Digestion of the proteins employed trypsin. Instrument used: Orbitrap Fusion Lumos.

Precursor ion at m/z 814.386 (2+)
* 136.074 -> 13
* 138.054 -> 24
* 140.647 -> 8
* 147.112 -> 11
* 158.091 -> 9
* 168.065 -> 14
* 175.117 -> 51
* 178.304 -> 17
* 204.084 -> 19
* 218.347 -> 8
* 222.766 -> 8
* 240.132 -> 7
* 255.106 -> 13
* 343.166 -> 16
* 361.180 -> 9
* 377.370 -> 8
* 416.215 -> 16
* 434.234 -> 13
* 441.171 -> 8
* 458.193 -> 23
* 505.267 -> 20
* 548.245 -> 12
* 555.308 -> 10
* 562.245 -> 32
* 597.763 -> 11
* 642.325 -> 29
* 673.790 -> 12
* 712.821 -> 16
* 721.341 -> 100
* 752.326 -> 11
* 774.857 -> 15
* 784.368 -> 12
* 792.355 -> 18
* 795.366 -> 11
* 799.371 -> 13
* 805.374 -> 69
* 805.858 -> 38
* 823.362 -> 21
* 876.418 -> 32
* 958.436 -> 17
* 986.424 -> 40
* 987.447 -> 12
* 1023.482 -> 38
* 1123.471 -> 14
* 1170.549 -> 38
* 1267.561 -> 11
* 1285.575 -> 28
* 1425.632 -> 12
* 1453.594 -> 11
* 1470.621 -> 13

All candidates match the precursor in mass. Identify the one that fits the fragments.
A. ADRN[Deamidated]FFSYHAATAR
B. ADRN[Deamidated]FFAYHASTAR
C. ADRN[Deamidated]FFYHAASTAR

The answer is ADRN[Deamidated]FFAYHASTAR, option B. How many b and y ions match? 9 for A, 16 for B and 13 for C.

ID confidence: 99%
Peak identities: 136.07 [Imm-Y] | 158.09 [y1-NH3] | 175.12 [y1] | 343.17 [b3] | 416.22 [y4-H2O] | 434.23 [y4] | 441.17 [b4-NH3] | 458.19 [b4] | 505.27 [y5] | 562.25 [b9++] | 597.76 [b10++] | 642.33 [y6] | 712.82 [y12-NH3++] | 721.34 [y12++] | 752.33 [b6] | 795.37 [a7] | 805.37 [parent-H2O++] | 805.86 [parent-NH3++] | 823.36 [b7] | 876.42 [y8] | 986.42 [b8] | 1023.48 [y9] | 1123.47 [b9] | 1170.55 [y10] | 1267.56 [y11-H2O] | 1285.58 [y11]